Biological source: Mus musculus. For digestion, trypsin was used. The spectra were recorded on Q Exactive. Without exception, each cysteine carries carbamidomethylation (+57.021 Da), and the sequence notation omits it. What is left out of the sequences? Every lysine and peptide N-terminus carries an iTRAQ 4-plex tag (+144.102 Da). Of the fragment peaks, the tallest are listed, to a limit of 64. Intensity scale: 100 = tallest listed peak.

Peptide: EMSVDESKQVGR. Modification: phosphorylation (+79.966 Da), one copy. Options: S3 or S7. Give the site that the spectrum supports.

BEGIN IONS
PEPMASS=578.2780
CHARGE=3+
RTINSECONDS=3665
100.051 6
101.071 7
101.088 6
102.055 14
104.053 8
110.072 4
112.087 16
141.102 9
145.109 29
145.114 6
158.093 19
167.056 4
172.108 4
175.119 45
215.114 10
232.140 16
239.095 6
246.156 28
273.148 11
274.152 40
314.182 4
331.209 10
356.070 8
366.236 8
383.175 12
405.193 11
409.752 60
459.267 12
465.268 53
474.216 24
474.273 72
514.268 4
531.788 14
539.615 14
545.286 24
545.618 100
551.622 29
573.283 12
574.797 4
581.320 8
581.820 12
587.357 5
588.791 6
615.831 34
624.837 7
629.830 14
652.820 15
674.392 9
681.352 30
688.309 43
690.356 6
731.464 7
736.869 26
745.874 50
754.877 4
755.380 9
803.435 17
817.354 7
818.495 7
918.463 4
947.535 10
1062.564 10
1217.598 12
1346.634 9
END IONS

Assigned site S3: EMS(ph)VDESKQVGR. The modification must be on S3, not on S7, to fit y6(2+) at 409.752, y7(2+) at 474.273 and y8(2+) at 531.788.

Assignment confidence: 0.99
Annotated peaks:
m/z 101.07: immonium Q
m/z 102.06: immonium E
m/z 104.05: immonium M
m/z 112.09: immonium R-NH3
m/z 145.11: whole tag
m/z 158.09: y1-NH3
m/z 175.12: y1
m/z 215.11: y2-NH3
m/z 232.14: y2
m/z 246.16: a1
m/z 274.15: b1
m/z 314.18: y3-NH3
m/z 331.21: y3
m/z 366.24: y5(2+)
m/z 405.19: b2
m/z 409.75: y6(2+)
m/z 459.27: y4
m/z 465.27: y7-H2O(2+)
m/z 474.22: b3-H3PO4
m/z 474.27: y7(2+)
m/z 531.79: y8(2+)
m/z 545.62: p-H3PO4(3+)
m/z 573.28: b4-H3PO4
m/z 581.32: y9(2+)
m/z 588.79: b8-H3PO4(2+)
m/z 615.83: y10-H3PO4(2+)
m/z 652.82: b9-H3PO4(2+)
m/z 681.35: y11-H3PO4(2+)
m/z 688.31: b5-H3PO4
m/z 731.46: y5
m/z 817.35: b6-H3PO4
m/z 818.50: y6
m/z 947.54: y7
m/z 1062.56: y8